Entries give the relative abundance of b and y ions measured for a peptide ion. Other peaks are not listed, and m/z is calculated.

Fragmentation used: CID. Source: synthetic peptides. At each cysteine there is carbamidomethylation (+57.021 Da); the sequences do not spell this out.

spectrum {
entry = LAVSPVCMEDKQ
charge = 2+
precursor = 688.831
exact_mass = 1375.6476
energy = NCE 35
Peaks
> "185.128","1" <b2>
> "275.171","56" <y2>
> "284.197","251" <b3>
> "371.229","240" <b4>
> "390.198","132" <y3>
> "455.194","28" <y7(2+)>
> "468.282","74" <b5>
> "503.720","300" <y8(2+)>
> "519.241","91" <y4>
> "547.236","214" <y9(2+)>
> "567.350","257" <b6>
> "596.770","545" <y10(2+)>
> "615.797","172" <b11(2+)>
> "632.289","153" <y11(2+)>
> "650.281","95" <y5>
> "727.381","75" <b7>
> "810.312","242" <y6>
> "858.421","109" <b8>
> "909.380","58" <y7>
> "987.464","170" <b9>
> "1006.433","989" <y8>
> "1093.465","999" <y9>
> "1102.491","155" <b10>
> "1192.534","175" <y10>
> "1230.586","154" <b11>
> "1263.571","10" <y11>
}

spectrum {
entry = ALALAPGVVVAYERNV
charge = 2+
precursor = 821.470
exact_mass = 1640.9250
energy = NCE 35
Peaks
> "232.129","2" <y2>
> "256.166","46" <b3>
> "369.250","66" <b4>
> "388.230","23" <y3>
> "440.287","193" <b5>
> "475.259","1" <y8(2+)>
> "517.273","67" <y4>
> "537.340","17" <b6>
> "553.304","1" <y10(2+)>
> "594.361","12" <b7>
> "601.830","155" <y11(2+)>
> "637.349","57" <y12(2+)>
> "680.336","134" <y5>
> "693.429","105" <b8>
> "693.891","105" <y13(2+)>
> "705.909","29" <b14(2+)>
> "729.409","48" <y14(2+)>
> "751.373","151" <y6>
> "762.930","73" <b15(2+)>
> "792.498","80" <b9>
> "850.442","109" <y7>
> "891.566","75" <b10>
> "949.510","161" <y8>
> "962.603","80" <b11>
> "1048.579","23" <y9>
> "1105.600","31" <y10>
> "1125.667","45" <b12>
> "1202.653","999" <y11>
> "1254.709","21" <b13>
> "1273.690","159" <y12>
> "1386.774","12" <y13>
> "1410.810","31" <b14>
> "1457.811","6" <y14>
}

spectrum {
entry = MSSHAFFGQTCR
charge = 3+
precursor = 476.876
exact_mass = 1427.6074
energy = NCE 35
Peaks
> "168.078","1" <y2(2+)>
> "175.119","31" <y1>
> "218.602","128" <y3(2+)>
> "219.080","128" <b2>
> "222.089","20" <b4(2+)>
> "257.608","7" <b5(2+)>
> "282.632","128" <y4(2+)>
> "306.112","8" <b3>
> "311.142","87" <y5(2+)>
> "331.142","106" <b6(2+)>
> "335.150","267" <y2>
> "384.677","305" <y6(2+)>
> "404.676","322" <b7(2+)>
> "433.187","159" <b8(2+)>
> "436.197","999" <y3>
> "443.171","76" <b4>
> "458.211","234" <y7(2+)>
> "493.729","24" <y8(2+)>
> "497.216","441" <b9(2+)>
> "514.208","64" <b5>
> "547.740","199" <b10(2+)>
> "562.259","46" <y9(2+)>
> "564.256","421" <y4>
> "605.775","267" <y10(2+)>
> "621.277","637" <y5>
> "627.755","19" <b11(2+)>
> "649.291","944" <y11(2+)>
> "661.276","385" <b6>
> "768.346","161" <y6>
> "808.345","310" <b7>
> "865.366","137" <b8>
> "915.414","21" <y7>
> "986.451","9" <y8>
> "993.425","37" <b9>
> "1094.472","1" <b10>
> "1123.510","2" <y9>
}

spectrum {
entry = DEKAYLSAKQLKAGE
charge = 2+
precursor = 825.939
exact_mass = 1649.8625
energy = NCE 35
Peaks
> "245.077","8" <b2>
> "276.119","11" <y3>
> "373.172","51" <b3>
> "387.229","15" <y7(2+)>
> "404.198","105" <b7(2+)>
> "404.214","105" <y4>
> "444.209","155" <b4>
> "466.264","39" <y9(2+)>
> "517.298","71" <y5>
> "567.793","35" <b10(2+)>
> "604.338","16" <y11(2+)>
> "607.272","108" <b5>
> "624.335","82" <b11(2+)>
> "639.856","44" <y12(2+)>
> "645.357","65" <y6>
> "688.383","303" <b12(2+)>
> "703.904","218" <y13(2+)>
> "720.356","318" <b6>
> "723.901","259" <b13(2+)>
> "752.412","482" <b14(2+)>
> "768.425","999" <y14(2+)>
> "773.452","196" <y7>
> "807.388","514" <b7>
> "844.489","107" <y8>
> "878.425","88" <b8>
> "931.521","295" <y9>
> "1006.520","117" <b9>
> "1044.605","211" <y10>
> "1134.579","50" <b10>
> "1207.668","213" <y11>
> "1247.663","200" <b11>
> "1278.705","152" <y12>
> "1375.758","36" <b12>
> "1406.800","4" <y13>
> "1503.817","2" <b14>
}

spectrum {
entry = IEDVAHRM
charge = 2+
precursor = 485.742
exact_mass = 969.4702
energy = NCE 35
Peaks
> "150.058","26" <y1>
> "243.134","348" <b2>
> "306.159","138" <y2>
> "307.166","65" <y5(2+)>
> "333.166","2" <b6(2+)>
> "358.161","436" <b3>
> "364.679","706" <y6(2+)>
> "411.217","484" <b7(2+)>
> "429.200","598" <y7(2+)>
> "443.218","519" <y3>
> "457.229","368" <b4>
> "514.255","885" <y4>
> "528.266","55" <b5>
> "613.324","346" <y5>
> "665.325","114" <b6>
> "728.351","999" <y6>
> "821.426","25" <b7>
> "857.393","121" <y7>
}